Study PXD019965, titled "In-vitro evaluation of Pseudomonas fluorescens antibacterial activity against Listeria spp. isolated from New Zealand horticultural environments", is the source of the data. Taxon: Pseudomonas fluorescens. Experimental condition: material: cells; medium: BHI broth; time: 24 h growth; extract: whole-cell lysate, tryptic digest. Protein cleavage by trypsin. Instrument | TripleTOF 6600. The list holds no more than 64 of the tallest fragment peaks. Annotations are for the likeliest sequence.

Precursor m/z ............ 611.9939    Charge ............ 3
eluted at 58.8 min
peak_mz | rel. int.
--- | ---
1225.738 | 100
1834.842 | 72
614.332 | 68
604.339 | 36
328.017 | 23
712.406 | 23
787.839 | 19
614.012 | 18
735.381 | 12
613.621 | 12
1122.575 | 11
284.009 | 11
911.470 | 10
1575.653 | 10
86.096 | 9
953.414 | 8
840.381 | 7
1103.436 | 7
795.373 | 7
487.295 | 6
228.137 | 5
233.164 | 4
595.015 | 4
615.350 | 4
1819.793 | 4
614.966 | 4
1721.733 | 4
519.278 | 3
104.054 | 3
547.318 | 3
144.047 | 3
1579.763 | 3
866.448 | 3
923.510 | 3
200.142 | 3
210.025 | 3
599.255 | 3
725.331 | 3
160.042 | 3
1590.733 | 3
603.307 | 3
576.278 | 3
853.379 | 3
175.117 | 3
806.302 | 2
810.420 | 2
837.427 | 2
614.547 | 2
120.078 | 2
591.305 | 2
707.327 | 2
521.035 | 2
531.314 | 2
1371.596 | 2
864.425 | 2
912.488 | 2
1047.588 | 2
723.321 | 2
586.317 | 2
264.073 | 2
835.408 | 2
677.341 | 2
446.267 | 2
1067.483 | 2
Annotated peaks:
175.117 y1 +R
487.295 y5
615.350 y6 +Q
712.406 y7 +P
923.510 y9 +PN
586.317 y11^2 +FT
810.420 b8
911.470 b9 +T
1122.575 b11 +PN
86.096 Imm-L/I
120.078 Imm-F
Sequence: AVVQAHGFTPNPQAAGLR
Conf.: strong, 90%
Modified residues: none
Calculated mass: 1832.9646 Da
Explained intensity: 13%
Bond coverage: 7 of 17
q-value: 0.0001